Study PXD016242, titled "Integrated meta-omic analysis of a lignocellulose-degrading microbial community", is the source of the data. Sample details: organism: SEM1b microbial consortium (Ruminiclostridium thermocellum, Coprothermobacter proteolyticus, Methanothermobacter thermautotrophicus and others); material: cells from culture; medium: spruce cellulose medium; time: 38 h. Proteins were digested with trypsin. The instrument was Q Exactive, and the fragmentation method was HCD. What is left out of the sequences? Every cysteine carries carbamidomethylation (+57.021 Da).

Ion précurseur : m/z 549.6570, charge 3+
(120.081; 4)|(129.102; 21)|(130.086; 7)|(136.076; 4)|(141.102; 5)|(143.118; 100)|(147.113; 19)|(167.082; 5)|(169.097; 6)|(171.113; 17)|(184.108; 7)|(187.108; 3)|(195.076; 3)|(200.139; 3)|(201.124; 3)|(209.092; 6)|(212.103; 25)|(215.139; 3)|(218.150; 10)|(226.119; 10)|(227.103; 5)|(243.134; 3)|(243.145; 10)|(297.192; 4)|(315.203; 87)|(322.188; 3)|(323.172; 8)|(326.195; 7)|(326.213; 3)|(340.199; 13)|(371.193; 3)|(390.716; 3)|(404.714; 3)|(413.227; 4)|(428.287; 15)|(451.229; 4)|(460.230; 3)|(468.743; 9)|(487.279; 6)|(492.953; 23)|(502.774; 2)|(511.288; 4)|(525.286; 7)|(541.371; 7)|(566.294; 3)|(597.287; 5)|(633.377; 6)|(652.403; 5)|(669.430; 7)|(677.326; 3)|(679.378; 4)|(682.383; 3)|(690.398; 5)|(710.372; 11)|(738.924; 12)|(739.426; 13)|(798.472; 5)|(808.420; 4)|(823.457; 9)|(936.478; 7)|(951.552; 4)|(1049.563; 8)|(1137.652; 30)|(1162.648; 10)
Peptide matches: {"GIPNKPELEQIIPAK": "almost certain"}
Formula: C75H127N19O22 | Precursor error: +5.4 ppm | Share of listed intensity explained: 78% | Bonds covered: 11 of 14 | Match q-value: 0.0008 | Observed mass: 1645.949 Da | Specificity: one end was not made by the enzyme | Residues the ladder does not order: G1-I2, P6-L8
Explained peaks:
- 147.11: y1
- 218.15: y2
- 315.20: y3
- 428.29: y4
- 541.37: y5
- 669.43: y6
- 798.47: y7
- 1137.65: y10
- 633.38: y11++
- 690.40: y12++
- 738.92: y13++
- 492.95: y13+++
- 171.11: b2
- 129.10: y1-H2O
- 130.09: y1-NH3
- 200.14: y2-H2O
- 201.12: y2-NH3
- 297.19: y3-H2O
- 652.40: y6-NH3
- 143.12: a2
- 141.10: internal PA-CO
- 169.10: internal PA
- 184.11: internal PN-CO
- 209.09: internal PE-H2O
- 212.10: internal PN
- 215.14: internal EL-CO
- 227.10: internal PE
- 243.13: internal EL
- 243.15: internal NK
- 340.20: internal PNK
- 371.19: internal LEQ
- 566.29: internal PNKPE
- 597.29: internal PELEQ
- 679.38: internal PNKPEL
- 710.37: internal PELEQI
- 739.43: y13++ 13C